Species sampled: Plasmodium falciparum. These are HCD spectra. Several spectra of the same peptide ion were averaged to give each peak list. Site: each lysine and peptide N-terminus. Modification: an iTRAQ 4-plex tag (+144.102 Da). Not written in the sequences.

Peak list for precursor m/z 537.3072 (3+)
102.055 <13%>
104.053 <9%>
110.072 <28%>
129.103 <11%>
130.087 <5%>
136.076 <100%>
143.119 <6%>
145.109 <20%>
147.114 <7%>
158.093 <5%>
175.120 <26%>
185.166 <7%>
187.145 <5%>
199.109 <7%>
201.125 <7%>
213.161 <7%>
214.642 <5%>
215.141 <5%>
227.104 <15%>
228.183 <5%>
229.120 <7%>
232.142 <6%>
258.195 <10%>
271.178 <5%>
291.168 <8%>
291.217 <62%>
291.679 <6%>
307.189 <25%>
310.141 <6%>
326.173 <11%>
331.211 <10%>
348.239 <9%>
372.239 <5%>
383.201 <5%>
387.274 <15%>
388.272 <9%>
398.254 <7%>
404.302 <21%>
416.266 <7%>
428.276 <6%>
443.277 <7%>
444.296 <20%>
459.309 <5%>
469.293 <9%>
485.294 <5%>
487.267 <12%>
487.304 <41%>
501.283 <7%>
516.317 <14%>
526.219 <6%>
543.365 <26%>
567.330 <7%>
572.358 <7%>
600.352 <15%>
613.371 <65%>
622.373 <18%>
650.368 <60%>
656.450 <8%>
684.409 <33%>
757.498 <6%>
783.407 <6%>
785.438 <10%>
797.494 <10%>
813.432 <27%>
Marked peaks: 102.055 -> E immonium, 136.076 -> Y immonium, 145.109 -> tag ion, 158.093 -> y1-NH3+, 175.120 -> y1+, 185.166 -> VL-CO internal, 199.109 -> PE-CO internal, 201.125 -> EV-CO internal, 213.161 -> VL internal, 227.104 -> PE internal, 229.120 -> EV internal, 258.195 -> b1+, 271.178 -> y2-NH3+, 307.189 -> y5++, 326.173 -> PEV internal, 387.274 -> y3+, 388.272 -> a3+, 398.254 -> b3-H2O+, 416.266 -> b3+, 459.309 -> a4+, 469.293 -> b4-H2O+, 487.304 -> b4+, 516.317 -> y4+, 613.371 -> y5+, 622.373 -> a5+, 650.368 -> b5+, 684.409 -> y6+, 785.438 -> a6+, 797.494 -> y7+, 813.432 -> b6+
Leading candidate: LGTAYYIAPEVLR
P(correct): 99%
PTMs: only the fixed ones | Chemical formula: C73[13C]3H120N17[15N]O20 | Calculated monoisotopic mass: 1608.8997 Da | Bonds covered: 10 of 12 | Protein match: Calcium-dependent protein kinase 1 (CDPK1, P62344) | Residues: 229-241 | Species: Plasmodium falciparum | Stretches of unproven order: G2-T3, V11-L12